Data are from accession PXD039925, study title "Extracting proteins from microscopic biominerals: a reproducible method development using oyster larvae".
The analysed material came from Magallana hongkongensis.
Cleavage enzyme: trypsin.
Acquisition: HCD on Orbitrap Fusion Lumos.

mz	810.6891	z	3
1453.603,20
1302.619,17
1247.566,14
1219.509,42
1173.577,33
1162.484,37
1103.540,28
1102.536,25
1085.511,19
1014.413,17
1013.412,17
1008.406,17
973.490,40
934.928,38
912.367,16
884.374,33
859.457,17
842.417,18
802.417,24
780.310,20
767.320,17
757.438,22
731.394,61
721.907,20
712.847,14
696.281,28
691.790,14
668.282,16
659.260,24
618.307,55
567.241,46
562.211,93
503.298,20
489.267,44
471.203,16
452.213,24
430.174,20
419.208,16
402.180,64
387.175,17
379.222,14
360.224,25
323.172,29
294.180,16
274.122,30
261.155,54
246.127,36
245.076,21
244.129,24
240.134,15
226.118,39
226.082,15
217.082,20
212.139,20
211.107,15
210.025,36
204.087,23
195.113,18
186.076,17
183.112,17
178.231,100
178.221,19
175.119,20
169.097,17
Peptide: C(+57.02)LQC(+57.02)PPQEDEAENQLEEVNK
Chance of being right: 99%
Mods: carbamidomethylation on C1 and carbamidomethylation on C4; Chemical formula: C98H156N28O40S2; Calculated mass: 2429.0475 Da; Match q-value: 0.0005; Precursor neutral mass: 2429.045 Da
Fragment annotation:
261.155 y2 +NK
360.224 y3 +V
489.267 y4 +E
618.307 y5 +E
731.394 y6 +L
859.457 y7 +Q
973.490 y8 +N
1102.536 y9 +E
1173.577 y10 +A
1302.619 y11 +E
934.928 y16++
274.122 b2 +C(+57.02)L
402.180 b3 +Q
562.211 b4 +C(+57.02)
659.260 b5 +P
884.374 b7 +PQ
1013.412 b8 +E
244.129 y2-NH3
842.417 y7-NH3
1085.511 y9-NH3
246.127 a2
195.113 int(PP)
217.082 int(ED-CO)
226.118 int(PQ)
245.076 int(ED)
323.172 int(PPQ)
452.213 int(PPQE)
567.241 int(PPQED)
696.281 int(PPQEDE)
1014.413 b8 13C
1103.540 y9 13C